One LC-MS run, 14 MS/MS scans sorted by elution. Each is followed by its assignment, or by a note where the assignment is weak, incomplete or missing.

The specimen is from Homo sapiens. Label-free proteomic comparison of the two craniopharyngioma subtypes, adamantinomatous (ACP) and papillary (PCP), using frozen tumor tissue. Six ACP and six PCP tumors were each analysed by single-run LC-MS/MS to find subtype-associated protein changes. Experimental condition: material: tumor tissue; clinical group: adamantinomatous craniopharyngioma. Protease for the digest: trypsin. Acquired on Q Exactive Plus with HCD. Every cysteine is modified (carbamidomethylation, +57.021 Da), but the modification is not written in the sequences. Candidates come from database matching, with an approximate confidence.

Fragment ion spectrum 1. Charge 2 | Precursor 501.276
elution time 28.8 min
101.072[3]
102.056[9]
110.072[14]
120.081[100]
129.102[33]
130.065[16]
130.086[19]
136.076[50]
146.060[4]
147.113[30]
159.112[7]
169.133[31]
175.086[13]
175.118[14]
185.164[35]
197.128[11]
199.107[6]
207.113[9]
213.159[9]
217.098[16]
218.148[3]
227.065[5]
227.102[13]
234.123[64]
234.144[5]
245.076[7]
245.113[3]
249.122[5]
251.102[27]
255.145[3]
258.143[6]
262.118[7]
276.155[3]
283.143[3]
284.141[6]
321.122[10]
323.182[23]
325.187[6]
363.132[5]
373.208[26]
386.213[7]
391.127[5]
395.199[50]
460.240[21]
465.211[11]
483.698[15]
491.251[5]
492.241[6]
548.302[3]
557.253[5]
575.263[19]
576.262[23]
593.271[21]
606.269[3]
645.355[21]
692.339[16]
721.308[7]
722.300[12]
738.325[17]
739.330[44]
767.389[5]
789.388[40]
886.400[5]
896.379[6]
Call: VLPVQCTGK
Assignment confidence: 0.99
PTMs: only the fixed ones
Bonds covered: 5 of 8
Source protein: Sodium/potassium-transporting ATPase subunit beta-1 (ATP1B1, P05026)
Neutral mass: 1000.537 Da
Residues the ladder does not order: V1-L2, C6-G8
Peak identities: 101.07 (Imm-Q); 129.10 (y1-H2O); 130.09 (y1-NH3); 147.11 (y1); 185.16 (a2); 213.16 (b2); 325.19 (int(PVQ)); 395.20 (y7++); 465.21 (y4); 575.26 (y5-H2O); 593.27 (y5); 692.34 (y6); 789.39 (y7)

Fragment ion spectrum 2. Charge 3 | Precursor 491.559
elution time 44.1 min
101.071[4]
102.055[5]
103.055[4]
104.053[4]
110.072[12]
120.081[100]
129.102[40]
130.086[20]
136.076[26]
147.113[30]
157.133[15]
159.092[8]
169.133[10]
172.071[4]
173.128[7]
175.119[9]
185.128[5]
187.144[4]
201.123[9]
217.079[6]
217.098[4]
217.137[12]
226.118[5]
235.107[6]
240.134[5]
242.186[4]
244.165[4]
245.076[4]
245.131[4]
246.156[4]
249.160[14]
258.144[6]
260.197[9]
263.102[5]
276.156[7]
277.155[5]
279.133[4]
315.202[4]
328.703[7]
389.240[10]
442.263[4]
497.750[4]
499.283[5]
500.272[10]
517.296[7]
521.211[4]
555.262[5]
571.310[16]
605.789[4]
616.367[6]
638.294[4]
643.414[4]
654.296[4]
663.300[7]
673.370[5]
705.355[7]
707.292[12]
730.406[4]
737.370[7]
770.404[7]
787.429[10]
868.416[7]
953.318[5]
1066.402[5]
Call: FDTN(-nh3)SHNDDALLK
Assignment confidence: 0.50
Other possibilities: FDTNSHN(-nh3)DDALLK - 0.20; other - 0.30
Neutral mass: 1471.655 Da
Peak identities under the best match: 110.07 (Imm-H); 120.08 (Imm-F); 129.10 (y1-H2O); 130.09 (y1-NH3); 147.11 (y1); 187.14 (y3++); 235.11 (a2); 242.19 (y2-H2O); 260.20 (y2); 263.10 (b2); 497.75 (y9-H2O++); 555.26 (y10++); 605.79 (y11++); 654.30 (y12-H2O++); 663.30 (y12++); 770.40 (y7-H2O)

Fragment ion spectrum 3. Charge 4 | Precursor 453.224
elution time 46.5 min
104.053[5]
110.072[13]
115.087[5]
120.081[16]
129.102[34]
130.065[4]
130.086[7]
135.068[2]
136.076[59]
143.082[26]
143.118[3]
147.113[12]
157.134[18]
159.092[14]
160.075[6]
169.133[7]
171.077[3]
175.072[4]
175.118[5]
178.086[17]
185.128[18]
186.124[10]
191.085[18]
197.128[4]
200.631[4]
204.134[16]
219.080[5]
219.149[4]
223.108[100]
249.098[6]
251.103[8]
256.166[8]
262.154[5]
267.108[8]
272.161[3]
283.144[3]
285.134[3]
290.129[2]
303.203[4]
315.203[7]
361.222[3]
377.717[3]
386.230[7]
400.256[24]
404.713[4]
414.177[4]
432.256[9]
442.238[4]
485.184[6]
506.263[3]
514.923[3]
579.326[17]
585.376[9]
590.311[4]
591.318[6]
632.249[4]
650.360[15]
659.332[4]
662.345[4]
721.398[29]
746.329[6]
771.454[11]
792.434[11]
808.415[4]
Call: SYSMEHFRWGKPVGK picked at isotope +1
Assignment confidence: 0.90
PTMs: none
Bonds covered: 7 of 14
Source protein: Pro-opiomelanocortin (POMC, P01189)
Neutral mass: 1808.867 Da (M+1 peak)
Residues the ladder does not order: S1-Y2, S3-R8, G10-K11
Peak identities: 104.05 (Imm-M); 110.07 (Imm-H); 120.08 (Imm-F); 129.10 (y1-H2O); 130.09 (y1-NH3); 136.08 (Imm-Y); 147.11 (y1); 159.09 (Imm-W); 169.13 (int(PV-CO)); 186.12 (y2-H2O); 191.09 (int(SM-CO)); 197.13 (int(PV)); 200.63 (y4++); 204.13 (y2); 219.08 (int(SM)); 223.11 (a2); 249.10 (int(EH-H2O)); 251.10 (b2); 256.17 (y5-NH3++); 267.11 (int(EH)); 285.13 (int(HF)); 303.20 (y3); 377.72 (y7-NH3++); 386.23 (y7++); 400.26 (y4); 414.18 (int(EHF)); 485.18 (int(SMEH)); 585.38 (y6); 662.35 (y11-NH3++); 771.45 (y7)

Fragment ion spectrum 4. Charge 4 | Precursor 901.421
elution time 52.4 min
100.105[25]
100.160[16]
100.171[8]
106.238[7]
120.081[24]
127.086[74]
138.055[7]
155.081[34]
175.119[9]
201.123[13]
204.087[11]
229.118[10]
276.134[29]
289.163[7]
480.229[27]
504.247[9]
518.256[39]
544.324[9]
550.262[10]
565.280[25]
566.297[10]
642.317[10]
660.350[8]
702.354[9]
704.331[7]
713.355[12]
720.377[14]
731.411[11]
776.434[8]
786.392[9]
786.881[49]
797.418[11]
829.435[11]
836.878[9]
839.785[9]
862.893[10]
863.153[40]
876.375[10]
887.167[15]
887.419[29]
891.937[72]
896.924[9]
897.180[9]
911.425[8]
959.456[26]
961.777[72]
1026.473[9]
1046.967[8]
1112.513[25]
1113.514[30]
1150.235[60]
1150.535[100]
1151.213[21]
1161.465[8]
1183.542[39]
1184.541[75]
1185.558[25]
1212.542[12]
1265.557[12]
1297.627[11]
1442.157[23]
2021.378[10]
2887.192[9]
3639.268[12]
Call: GPP(ox)GPQGLP(ox)GLAGTAGEP(ox)GRDGNP(ox)GSDGLP(ox)GRDGSP(ox)GGK
Assignment confidence: 0.35
Other possibilities: other - 0.65
Neutral mass: 3601.655 Da
Peak identities: 127.09 (a2); 155.08 (b2); 480.23 (y10++); 518.26 (y6); 550.26 (b6); 565.28 (y12++); 702.35 (b8-H2O); 836.88 (y18++); 887.17 (y38++++); 887.42 (y38++++ 13C); 896.92 (precursor-H2O++++); 897.18 (precursor-H2O++++ 13C); 959.46 (y10); 961.78 (y31+++); 1112.51 (y36+++); 1442.16 (y31++)

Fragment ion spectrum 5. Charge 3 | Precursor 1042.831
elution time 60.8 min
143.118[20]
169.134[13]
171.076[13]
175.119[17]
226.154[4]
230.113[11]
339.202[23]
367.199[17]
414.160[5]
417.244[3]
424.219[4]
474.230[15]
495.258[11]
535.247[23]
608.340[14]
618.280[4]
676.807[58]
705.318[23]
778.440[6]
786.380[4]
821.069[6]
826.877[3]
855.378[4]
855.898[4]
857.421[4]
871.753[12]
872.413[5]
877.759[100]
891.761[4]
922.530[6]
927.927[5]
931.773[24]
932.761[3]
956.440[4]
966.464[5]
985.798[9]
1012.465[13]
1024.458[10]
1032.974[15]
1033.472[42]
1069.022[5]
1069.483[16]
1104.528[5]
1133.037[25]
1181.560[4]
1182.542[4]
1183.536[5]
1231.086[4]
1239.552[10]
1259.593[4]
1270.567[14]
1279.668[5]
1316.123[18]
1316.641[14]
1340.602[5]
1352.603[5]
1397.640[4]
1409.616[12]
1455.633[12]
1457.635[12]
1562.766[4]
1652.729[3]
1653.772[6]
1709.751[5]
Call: EWLRFQEAEYKFFEHHSTWAQAQR picked at isotope +2
Assignment confidence: 0.40
Other possibilities: other - 0.60
Neutral mass: 3125.471 Da (M+2 peak)
Peak identities: 175.12 (y1); 474.23 (y8++); 676.81 (b10++); 1012.47 (b15-NH3++); 1024.46 (y16-NH3++); 1032.97 (y16++); 1033.47 (y16++ 13C); 1183.54 (b18++); 1270.57 (y20++); 1352.60 (b10)

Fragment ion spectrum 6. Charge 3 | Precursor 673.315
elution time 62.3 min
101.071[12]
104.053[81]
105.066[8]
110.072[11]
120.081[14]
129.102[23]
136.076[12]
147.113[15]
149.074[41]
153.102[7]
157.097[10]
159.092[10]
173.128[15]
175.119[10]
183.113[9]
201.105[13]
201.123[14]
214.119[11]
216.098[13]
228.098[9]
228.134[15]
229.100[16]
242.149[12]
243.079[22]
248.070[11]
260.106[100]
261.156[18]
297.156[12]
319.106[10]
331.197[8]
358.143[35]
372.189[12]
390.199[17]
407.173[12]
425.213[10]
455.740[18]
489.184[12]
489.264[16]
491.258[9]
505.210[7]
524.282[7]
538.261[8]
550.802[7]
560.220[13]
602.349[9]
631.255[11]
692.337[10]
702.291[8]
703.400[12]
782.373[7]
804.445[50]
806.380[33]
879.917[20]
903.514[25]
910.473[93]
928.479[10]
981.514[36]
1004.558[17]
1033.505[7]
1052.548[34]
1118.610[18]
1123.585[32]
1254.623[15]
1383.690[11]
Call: MQFPMEMAAAP(ox)GRP(ox)GPP(ox)GK
Assignment confidence: 0.60
Other possibilities: other - 0.40
Neutral mass: 2016.923 Da
Peak identities: 101.07 (Imm-Q); 104.05 (Imm-M); 120.08 (Imm-F); 129.10 (y1-H2O); 147.11 (y1); 159.09 (y3++); 201.11 (int(PM-CO)); 214.12 (int(AAA)); 229.10 (int(PM)); 243.08 (b2-NH3); 260.11 (b2); 358.14 (int(PME)); 407.17 (b3); 455.74 (y9++); 489.18 (int(PMEM)); 491.26 (y10++); 505.21 (int(FPME)); 560.22 (int(PMEMA)); 631.26 (int(PMEMAA)); 692.34 (y14++); 806.38 (y16++); 879.92 (y17++); 910.47 (y9); 981.51 (y10); 1052.55 (y11); 1123.59 (y12); 1254.62 (y13)

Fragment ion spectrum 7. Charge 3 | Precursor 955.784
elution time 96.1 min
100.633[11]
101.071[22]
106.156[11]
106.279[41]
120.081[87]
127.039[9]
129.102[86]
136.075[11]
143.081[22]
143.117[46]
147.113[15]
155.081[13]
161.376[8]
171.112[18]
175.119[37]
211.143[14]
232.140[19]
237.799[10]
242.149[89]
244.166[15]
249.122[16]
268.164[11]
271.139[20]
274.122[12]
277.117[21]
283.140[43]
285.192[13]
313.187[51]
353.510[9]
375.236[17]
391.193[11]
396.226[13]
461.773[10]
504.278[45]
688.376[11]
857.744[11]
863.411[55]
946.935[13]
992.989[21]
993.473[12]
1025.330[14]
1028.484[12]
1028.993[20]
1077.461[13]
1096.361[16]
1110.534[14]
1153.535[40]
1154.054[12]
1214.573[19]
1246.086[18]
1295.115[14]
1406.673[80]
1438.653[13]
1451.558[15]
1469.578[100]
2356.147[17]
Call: FEPGQSYAGVVQ(deam)YSHSQMQEHVSLR
Assignment confidence: 0.55
Other possibilities: FEPGQSYAGVVQYSHSQMQ(deam)EHVSLR - 0.10; FEPGQSYAGVVQYSHSQMQEHVSLR picked at isotope +1 - 0.05; FEPGQSYAGVVQYSHSQ(deam)MQEHVSLR - 0.05; other - 0.25
Neutral mass: 2864.330 Da
Peak identities under the best match: 101.07 (Imm-Q); 120.08 (Imm-F); 136.08 (Imm-Y); 175.12 (y1); 249.12 (a2); 277.12 (b2); 375.24 (y3); 993.47 (y17++); 1028.99 (y18++); 1110.53 (y19++); 1154.05 (y20++); 1214.57 (y10); 1295.12 (y23++)

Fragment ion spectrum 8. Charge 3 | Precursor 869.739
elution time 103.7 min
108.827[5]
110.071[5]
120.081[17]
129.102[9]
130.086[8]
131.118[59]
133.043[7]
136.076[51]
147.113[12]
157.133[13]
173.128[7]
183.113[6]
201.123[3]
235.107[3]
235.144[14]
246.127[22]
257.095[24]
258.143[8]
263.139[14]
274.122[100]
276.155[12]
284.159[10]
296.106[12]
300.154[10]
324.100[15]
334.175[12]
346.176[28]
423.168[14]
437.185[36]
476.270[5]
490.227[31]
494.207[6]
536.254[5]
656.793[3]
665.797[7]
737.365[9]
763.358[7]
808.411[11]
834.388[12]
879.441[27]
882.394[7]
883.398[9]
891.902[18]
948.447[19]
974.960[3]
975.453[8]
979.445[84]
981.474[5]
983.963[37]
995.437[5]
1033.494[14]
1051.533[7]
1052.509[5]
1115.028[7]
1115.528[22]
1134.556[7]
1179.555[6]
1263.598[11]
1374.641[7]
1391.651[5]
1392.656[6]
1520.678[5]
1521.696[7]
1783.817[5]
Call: TDESLTKYFHGFVAMCRQVCR picked at isotope +2
Assignment confidence: 0.60
Other possibilities: other - 0.40
Neutral mass: 2606.195 Da (M+2 peak)
Peak identities: 110.07 (Imm-H); 120.08 (Imm-F); 133.04 (Imm-C(cam)); 136.08 (Imm-Y); 763.36 (b13++); 834.39 (y13++); 1179.56 (y9); 1520.68 (y12)

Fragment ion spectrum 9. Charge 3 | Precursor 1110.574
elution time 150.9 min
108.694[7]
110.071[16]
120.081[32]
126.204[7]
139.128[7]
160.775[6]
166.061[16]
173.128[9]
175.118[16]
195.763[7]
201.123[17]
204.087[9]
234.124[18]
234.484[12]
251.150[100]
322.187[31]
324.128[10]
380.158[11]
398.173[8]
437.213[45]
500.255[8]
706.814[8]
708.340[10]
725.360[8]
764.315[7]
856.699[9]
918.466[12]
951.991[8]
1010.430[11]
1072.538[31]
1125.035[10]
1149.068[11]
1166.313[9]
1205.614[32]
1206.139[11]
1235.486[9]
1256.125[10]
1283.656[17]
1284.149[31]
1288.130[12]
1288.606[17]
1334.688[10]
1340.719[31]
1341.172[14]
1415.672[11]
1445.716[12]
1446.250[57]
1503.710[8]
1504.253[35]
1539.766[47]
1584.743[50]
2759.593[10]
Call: HIVPMMRSESMEITESLVLGLGRTNPGAFR picked at isotope +1
Assignment confidence: 0.60
Other possibilities: other - 0.40
Neutral mass: 3328.700 Da (M+1 peak)
Peak identities: 110.07 (Imm-H); 120.08 (Imm-F); 175.12 (y1); 251.15 (b2); 322.19 (y2); 1284.15 (b23++); 1334.69 (b24++); 1340.72 (y13-NH3); 1504.25 (b28++); 1539.77 (y28++)

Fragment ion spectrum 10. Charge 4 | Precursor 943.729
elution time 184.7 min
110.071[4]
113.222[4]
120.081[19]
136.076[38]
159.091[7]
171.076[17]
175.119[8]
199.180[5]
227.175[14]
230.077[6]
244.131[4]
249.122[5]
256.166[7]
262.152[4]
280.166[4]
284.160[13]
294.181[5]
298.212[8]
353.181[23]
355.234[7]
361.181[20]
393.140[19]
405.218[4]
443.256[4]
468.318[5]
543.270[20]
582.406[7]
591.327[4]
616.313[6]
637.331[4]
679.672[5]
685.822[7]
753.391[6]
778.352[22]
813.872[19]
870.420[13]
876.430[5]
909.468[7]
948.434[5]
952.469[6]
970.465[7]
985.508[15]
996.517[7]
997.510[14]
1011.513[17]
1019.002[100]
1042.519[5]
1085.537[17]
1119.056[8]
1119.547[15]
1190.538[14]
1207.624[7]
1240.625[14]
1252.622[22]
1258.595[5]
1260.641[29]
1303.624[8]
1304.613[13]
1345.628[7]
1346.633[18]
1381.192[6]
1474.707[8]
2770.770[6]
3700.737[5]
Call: GFP(ox)GLQGPAGLP(ox)GAP(ox)GISLPSLIAGQP(ox)GDP(ox)GRP(ox)GLDGER
Assignment confidence: 0.35
Other possibilities: other - 0.65
Neutral mass: 3770.887 Da
Peak identities: 120.08 (Imm-F); 171.08 (int(P(ox)G)); 175.12 (y1); 199.18 (int(LI-CO)); 227.18 (int(LI)); 284.16 (int(P(ox)GL)); 298.21 (int(LIA)); 355.23 (int(LIAG)); 361.18 (y3); 543.27 (y10++); 616.31 (b6); 679.67 (y20+++); 685.82 (y13++); 778.35 (y15++); 813.87 (y16++); 870.42 (y17++); 970.47 (y19++); 1011.51 (b11); 1019.00 (y20++); 1085.54 (y10); 1119.06 (y22++); 1252.62 (b14); 1260.64 (y25++); 1381.19 (y28++)

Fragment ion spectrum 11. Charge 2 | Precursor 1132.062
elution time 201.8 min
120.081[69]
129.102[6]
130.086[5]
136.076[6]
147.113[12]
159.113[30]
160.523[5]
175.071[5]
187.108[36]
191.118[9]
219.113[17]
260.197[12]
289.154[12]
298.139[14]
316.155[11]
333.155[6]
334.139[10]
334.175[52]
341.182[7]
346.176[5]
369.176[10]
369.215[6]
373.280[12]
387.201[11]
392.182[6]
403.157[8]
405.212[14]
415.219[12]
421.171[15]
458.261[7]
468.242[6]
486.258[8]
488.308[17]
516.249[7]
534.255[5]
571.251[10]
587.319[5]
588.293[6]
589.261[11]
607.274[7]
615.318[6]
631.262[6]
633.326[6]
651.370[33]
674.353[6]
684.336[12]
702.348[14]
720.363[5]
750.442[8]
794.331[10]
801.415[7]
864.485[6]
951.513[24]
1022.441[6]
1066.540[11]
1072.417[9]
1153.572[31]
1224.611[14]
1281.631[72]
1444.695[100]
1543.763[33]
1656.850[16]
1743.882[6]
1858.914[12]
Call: SVFAN(deam)SLVYGASDSNVYDLLK
Assignment confidence: 0.99
PTMs: deamidation on N5
Bonds covered: 19 of 20
Source protein: Somatotropin (GH1, P01241)
Neutral mass: 2262.109 Da
Residues the ladder does not order: S1-V2
Peak identities: 120.08 (Imm-F); 129.10 (y1-H2O); 130.09 (y1-NH3); 136.08 (Imm-Y); 147.11 (y1); 159.11 (a2); 187.11 (b2); 191.12 (int(FA-CO)); 219.11 (int(FA)); 260.20 (y2); 334.14 (int(FAN(deam))); 334.18 (b3); 373.28 (y3); 387.20 (b4-H2O); 392.18 (int(YDL)); 405.21 (b4); 415.22 (int(N(deam)SLV)); 421.17 (int(FAN(deam)S)); 488.31 (y4); 589.26 (b6-H2O); 607.27 (b6); 651.37 (y5); 702.35 (b7-H2O); 720.36 (b7); 750.44 (y6); 801.42 (b8-H2O); 864.49 (y7); 951.51 (y8); 1066.54 (y9); 1153.57 (y10); 1224.61 (y11); 1281.63 (y12); 1444.70 (y13); 1543.76 (y14); 1656.85 (y15); 1743.88 (y16); 1858.91 (y17)

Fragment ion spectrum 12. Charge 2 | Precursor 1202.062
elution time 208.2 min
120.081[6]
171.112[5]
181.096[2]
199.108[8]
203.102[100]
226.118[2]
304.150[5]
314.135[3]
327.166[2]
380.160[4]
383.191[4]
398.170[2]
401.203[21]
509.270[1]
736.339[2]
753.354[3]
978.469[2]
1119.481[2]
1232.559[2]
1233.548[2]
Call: YSFLQNPQTSLCFSESIPTPS
Assignment confidence: 0.90
PTMs: only the fixed ones
Bonds covered: 6 of 20
Neutral mass: 2402.109 Da
Residues the ladder does not order: Y1-F3, L4-N6, P7-Q8, T9-I17, P20-S21
Peak identities: 120.08 (Imm-F); 171.11 (int(PT-CO)); 181.10 (int(PT-H2O)); 199.11 (int(PT)); 203.10 (y2); 226.12 (int(PQ)); 304.15 (y3); 327.17 (int(PQT)); 380.16 (b3-H2O); 383.19 (y4-H2O); 398.17 (b3); 401.20 (y4); 753.35 (b6); 978.47 (b8)

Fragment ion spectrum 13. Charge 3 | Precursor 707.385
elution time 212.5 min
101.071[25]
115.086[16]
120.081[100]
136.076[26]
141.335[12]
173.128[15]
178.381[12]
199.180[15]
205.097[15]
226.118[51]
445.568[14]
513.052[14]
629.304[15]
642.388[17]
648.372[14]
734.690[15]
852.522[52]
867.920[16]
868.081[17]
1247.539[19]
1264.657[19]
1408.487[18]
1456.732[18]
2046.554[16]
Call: EEEKILESVAEGRALMSVK picked at isotope +2
Assignment confidence: 0.55
Other possibilities: other - 0.45
Neutral mass: 2119.133 Da (M+2 peak)
Peak identities: 629.30 (b5); 648.37 (y6)

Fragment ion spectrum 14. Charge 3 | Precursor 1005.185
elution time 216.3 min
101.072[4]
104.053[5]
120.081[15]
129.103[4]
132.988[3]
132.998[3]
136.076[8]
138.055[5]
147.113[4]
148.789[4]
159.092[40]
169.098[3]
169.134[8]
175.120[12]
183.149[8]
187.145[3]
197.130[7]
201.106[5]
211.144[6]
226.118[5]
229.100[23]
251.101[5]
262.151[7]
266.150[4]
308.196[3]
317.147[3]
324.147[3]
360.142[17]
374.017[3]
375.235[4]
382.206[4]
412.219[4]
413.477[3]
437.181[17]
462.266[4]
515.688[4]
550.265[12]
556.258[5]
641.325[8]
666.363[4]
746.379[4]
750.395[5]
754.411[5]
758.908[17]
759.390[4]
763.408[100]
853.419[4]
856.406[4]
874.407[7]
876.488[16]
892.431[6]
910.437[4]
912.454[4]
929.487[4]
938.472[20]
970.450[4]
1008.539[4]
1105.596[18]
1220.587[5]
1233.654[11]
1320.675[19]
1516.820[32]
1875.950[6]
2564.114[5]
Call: SYWLSTTAP(ox)IPMMPVSQTQIPQYISR picked at isotope +2
Assignment confidence: 0.90
PTMs: oxidation on P9
Bonds covered: 15 of 25
Source protein: Collagen alpha-6(IV) chain (COL4A6, Q14031)
Neutral mass: 3012.533 Da (M+2 peak)
Residues the ladder does not order: S1-Y2, S5-A8, P9-I10, P11-M13, P14-V15, T18-Q19, Q22-Y23
Peak identities: 101.07 (Imm-Q); 104.05 (Imm-M); 136.08 (Imm-Y); 159.09 (Imm-W); 169.13 (int(PV-CO)); 175.12 (y1); 183.15 (int(IP-CO)); 197.13 (int(PV)); 201.11 (int(PM-CO)); 211.14 (int(IP)); 226.12 (int(PQ)); 229.10 (int(PM)); 251.10 (b2); 262.15 (y2); 317.15 (int(SQT)); 360.14 (int(PMM)); 375.24 (y3); 382.21 (y6++); 412.22 (int(PVSQ)); 437.18 (b3); 550.27 (b4); 556.26 (int(PMMPV)); 641.33 (int(PVSQTQ)); 666.36 (y5); 746.38 (y6-NH3); 750.40 (y13-NH3++); 758.91 (y13++); 763.41 (y6); 876.49 (y7); 892.43 (b8-H2O); 910.44 (b8); 938.47 (y16++); 1105.60 (y9); 1233.65 (y10); 1320.68 (y11); 1516.82 (y13); 1875.95 (y16)